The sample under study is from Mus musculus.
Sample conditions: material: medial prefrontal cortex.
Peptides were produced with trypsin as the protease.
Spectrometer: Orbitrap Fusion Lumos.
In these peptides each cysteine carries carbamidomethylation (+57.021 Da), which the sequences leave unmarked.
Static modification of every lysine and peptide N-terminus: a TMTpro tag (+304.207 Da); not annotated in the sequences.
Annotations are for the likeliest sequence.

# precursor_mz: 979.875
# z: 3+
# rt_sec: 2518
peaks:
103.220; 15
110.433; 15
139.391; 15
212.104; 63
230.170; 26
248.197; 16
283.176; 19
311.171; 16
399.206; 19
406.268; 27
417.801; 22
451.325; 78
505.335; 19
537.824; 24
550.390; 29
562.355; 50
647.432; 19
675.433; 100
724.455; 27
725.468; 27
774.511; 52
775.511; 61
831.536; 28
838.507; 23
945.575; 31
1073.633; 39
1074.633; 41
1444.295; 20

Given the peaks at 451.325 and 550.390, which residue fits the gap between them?
For a gap of 99.065, the match is valine (V), with residue mass 99.068.

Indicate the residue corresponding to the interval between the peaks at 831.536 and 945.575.
A difference of 114.039 is observed; it matches asparagine (N), residue mass 114.043.

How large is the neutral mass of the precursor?
2936.603 Da = 3 × (m/z − 1.00728).

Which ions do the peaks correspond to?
{"451.325": "y1", "550.390": "y2", "724.455": "y4", "838.507": "y5", "406.268": "b1", "505.335": "b2", "562.355": "b3", "675.433": "b4", "774.511": "b5", "831.536": "b6", "945.575": "b7", "1073.633": "b8", "212.104": "int(PN)", "1074.633": "b8 isotope"}

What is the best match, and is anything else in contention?
TVGIVGNQPNVASGCLDINSSVK
ID confidence: near certain, 99%